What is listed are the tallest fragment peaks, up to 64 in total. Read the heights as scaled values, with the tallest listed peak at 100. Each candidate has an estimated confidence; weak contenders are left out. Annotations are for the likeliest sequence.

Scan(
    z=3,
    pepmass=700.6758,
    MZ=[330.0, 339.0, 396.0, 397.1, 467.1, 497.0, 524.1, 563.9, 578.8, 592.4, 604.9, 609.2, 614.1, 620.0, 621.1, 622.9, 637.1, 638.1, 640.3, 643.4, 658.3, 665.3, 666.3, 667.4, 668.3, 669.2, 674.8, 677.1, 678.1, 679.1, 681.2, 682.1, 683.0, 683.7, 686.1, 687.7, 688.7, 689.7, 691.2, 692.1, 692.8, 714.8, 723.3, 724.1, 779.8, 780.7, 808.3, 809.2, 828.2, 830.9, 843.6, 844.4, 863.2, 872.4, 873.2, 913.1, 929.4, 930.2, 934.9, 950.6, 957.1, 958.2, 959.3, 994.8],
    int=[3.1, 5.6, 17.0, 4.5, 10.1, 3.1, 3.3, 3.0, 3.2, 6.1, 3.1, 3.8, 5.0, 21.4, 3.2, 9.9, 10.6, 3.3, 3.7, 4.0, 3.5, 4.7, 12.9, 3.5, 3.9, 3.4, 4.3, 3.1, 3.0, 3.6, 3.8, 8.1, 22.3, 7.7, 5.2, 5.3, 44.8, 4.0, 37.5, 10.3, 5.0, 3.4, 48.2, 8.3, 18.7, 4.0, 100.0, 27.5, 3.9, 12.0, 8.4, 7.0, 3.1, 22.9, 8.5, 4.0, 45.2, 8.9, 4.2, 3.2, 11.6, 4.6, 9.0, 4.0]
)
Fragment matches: 396.0 b4-H2O; 467.1 b5-H2O; 620.0 y18+++; 622.9 y11++; 666.3 y12++; 723.3 y13++; 779.8 y14++; 808.3 y15++; 872.4 y17++; 929.4 y18++
Peptide candidates:
1. EINGAGINSSFAVHQDIDGR: secure, 99%
Calculated mass: 2099.0032 Da
Precursor mass error: +1.1 ppm
Bonds covered: 7 of 19
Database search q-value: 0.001
Protein match: Ketol-acid reductoisomerase, chloroplastic (KP509_25G011700, A0A8T2RQ10)
Species: Ceratopteris richardii
Observed mass: 2099.006 Da
Order taken from the database: E1-I2, G4-A5, S10-R20

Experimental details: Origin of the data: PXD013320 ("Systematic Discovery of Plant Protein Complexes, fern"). Organism(s): Ceratopteris richardii. Frozen fronds powdered, extracted in Tris/NaCl/NP40 buffer, fractionated by SEC (BioSep SEC-s4000), SP3 bead digestion with trypsin, C18 desalting, Orbitrap Fusion data-dependent CID, 75 min gradient. Sample conditions: run type: fraction series; material: frond extract; extract: native extract, size exclusion chromatography. Proteins were subjected to digestion with trypsin. Measured on Orbitrap Fusion. Fragments were measured at unit resolution, so match them within 0.5 m/z.